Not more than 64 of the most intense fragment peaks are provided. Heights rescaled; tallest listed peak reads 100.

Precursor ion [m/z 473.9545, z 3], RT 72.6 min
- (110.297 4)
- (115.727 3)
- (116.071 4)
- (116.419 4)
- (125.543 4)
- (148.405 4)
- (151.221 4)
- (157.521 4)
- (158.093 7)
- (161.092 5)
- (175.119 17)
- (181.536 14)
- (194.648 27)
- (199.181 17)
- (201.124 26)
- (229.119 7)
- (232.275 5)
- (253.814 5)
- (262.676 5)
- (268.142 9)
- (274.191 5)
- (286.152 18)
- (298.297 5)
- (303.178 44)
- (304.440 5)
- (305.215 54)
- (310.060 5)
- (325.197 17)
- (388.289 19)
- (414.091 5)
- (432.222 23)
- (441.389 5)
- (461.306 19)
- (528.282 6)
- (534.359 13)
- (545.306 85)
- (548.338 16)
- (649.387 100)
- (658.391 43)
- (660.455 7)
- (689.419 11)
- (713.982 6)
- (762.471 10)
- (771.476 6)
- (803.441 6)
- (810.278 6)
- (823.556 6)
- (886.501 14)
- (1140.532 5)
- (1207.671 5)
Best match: TK(tmtpro)DLIIEQR
Est. probability: 99%
Modified residues: a TMTpro tag on K2
Formula: C56[13C]7H111N15[15N]2O19
Theoretical neutral mass: 1418.8418 Da
Mass error: -0.1 ppm
Intensity explained: 68%
Backbone bonds with an ion: 7 of 8
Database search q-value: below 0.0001
From protein: Vigilin (Hdlbp, Q8VDJ3)
Species: Mus musculus
Stretches of unproven order: T1-K2
Peak identities: y1-NH3 at 158.09; y1 at 175.12; internal-DL-CO at 201.12; internal-DL at 229.12; y2-NH3 at 286.15; y2 at 303.18; tag ion at 305.22; b3^2 at 325.20; y3 at 432.22; y4-NH3 at 528.28; b2 at 534.36; y4 at 545.31; internal-K(tmtpro)D at 548.34; b3 at 649.39; y5 at 658.39; b4 at 762.47; y6 at 771.48; y7 at 886.50

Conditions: The origin of the sample is Mus musculus. Cortex synaptic (Triton-insoluble) fraction; urea/thiourea extraction, barocycler trypsin digestion, TMTpro 16plex labelling, high-pH reversed-phase fractionation with concatenation; nanoLC C18 on Orbitrap Eclipse with FAIMS (CV -45/-60/-75), HCD MS2. Protein digestion was performed with trypsin.